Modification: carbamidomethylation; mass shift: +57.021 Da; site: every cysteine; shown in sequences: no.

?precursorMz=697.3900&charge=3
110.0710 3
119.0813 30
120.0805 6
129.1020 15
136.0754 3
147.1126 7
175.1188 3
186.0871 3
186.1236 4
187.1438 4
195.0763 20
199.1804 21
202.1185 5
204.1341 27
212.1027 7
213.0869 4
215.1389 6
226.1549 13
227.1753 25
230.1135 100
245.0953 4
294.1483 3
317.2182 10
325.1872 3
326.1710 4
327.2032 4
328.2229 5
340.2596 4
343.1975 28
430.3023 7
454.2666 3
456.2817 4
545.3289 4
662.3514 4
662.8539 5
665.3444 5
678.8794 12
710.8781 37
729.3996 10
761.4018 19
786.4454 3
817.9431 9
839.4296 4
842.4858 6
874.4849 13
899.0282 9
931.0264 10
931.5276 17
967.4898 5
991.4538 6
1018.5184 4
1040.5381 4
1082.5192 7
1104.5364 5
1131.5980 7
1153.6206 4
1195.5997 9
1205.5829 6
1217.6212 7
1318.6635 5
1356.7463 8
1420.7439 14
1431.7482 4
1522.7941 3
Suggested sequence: TQIIITPKLDQFM(+15.99)DLIGK [0.99]
Monoisotopic mass: 2089.1493 Da | Explained intensity: 81% | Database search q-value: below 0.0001 | Measured neutral mass: 2089.148 Da | Order not shown by the fragments: T1-Q2, F12-M13
Peak annotations: 120.0805 imm(F), 129.1020 y1-18, 147.1126 y1, 186.1236 y2-18, 187.1438 int. IT-28, 199.1804 int. II-28, 202.1185 a2, 204.1341 y2, 212.1027 b2-18, 213.0869 b2-17, 215.1389 int. IT, 226.1549 int. PK, 227.1753 int. II, 230.1135 b2, 317.2182 y3, 325.1872 b3-18, 326.1710 b3-17, 327.2032 int. TPK, 328.2229 int. IIT, 340.2596 int. III, 343.1975 b3, 430.3023 y4, 454.2666 int. PKLD, 456.2817 b4, 545.3289 y5, 662.3514 y11^2, 662.8539 y11^2 13C, 678.8794 y12-64^2, 710.8781 y12^2, 729.3996 y13-64^2, 761.4018 y13^2, 817.9431 y14^2, 839.4296 y7, 842.4858 y15-64^2, 874.4849 y15^2, 899.0282 y16-64^2, 931.0264 y16^2, 931.5276 y16^2 13C, 967.4898 y8, 1018.5184 y9-64, 1082.5192 y9, 1131.5980 y10-64, 1195.5997 y10, 1356.7463 y12-64, 1420.7439 y12

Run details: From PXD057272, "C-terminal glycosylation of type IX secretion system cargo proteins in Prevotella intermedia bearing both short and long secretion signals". Derived from Prevotella intermedia ATCC 25611 = DSM 20706. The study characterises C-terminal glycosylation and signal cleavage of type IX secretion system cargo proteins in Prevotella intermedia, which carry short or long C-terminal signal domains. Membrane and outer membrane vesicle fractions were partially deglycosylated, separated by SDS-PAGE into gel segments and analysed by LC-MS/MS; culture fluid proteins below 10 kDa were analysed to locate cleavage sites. Digestion was done with trypsin. Measurements were performed with Orbitrap Fusion Lumos as the instrument.